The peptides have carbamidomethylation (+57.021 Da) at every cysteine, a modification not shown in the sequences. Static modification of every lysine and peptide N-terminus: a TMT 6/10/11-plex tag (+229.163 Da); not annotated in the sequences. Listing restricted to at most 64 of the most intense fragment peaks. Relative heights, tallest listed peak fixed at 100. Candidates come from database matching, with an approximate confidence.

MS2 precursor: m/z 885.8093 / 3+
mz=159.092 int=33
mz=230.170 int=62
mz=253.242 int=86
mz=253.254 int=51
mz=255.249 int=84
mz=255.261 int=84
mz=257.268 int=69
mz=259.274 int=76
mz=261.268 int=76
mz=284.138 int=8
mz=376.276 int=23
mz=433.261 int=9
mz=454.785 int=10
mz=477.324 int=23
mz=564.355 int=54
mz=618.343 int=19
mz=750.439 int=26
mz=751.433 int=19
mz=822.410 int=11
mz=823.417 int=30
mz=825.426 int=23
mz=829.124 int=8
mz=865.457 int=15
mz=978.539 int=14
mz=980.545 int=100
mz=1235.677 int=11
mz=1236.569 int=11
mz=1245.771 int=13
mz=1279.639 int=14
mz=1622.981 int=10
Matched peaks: imm(W) 159.092, intact tag 230.170, y1 376.276, b3(2+) 433.261, y2 477.324, y3 564.355, y4 750.439, y5 865.457, y6 978.539, b4 980.545, y8 1279.639
Candidate: YKDDPWLWDLDWSTK (99%)
Theoretical neutral mass: 2654.3989 Da
Mass error: +2.7 ppm
Explained intensity: 35%
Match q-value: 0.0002
Protein: DNA polymerase subunit gamma-1 (MGAL_10B075571, A0A8B6EW66)
Taxon: Mytilus galloprovincialis
Neutral mass: 2654.406 Da
Residues the ladder does not order: Y1-D3, P5-L7, W8-D9

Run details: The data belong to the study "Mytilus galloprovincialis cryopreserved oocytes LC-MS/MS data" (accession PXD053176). Material from Mytilus galloprovincialis was analysed. The enzyme used for digestion was trypsin. Recorded on LTQ Orbitrap Elite.